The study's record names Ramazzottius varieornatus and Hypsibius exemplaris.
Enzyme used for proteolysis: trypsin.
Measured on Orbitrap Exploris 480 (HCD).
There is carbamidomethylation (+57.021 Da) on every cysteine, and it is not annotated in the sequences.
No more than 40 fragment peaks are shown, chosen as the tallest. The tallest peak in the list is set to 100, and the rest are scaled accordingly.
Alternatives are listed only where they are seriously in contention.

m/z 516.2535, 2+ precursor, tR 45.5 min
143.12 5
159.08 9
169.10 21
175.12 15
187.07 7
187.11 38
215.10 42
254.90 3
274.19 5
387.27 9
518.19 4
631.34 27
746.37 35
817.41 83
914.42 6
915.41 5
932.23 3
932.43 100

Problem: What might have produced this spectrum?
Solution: VDADDEIVR
Match confidence: confident
Alternative assignments: none

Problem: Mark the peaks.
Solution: {"159.08": "internal DA-CO", "175.12": "y1+", "187.07": "internal DA", "187.11": "a2+", "215.10": "b2+", "274.19": "y2+", "387.27": "y3+", "631.34": "y5+", "746.37": "y6+", "817.41": "y7+", "914.42": "y8-H2O+", "915.41": "y8-NH3+", "932.43": "y8+"}

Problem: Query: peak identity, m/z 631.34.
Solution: The ion y5+ gives the peak at m/z 631.34; it corresponds to the last 5 residues (DEIVR), charge 1+.

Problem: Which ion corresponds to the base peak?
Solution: mz=932.43; ion=y8+; description=the last 8 residues (DADDEIVR), charge 1+

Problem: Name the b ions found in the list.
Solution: b2.

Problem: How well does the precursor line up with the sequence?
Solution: The mass error is -0.6 ppm, as the calculated m/z is 516.2538.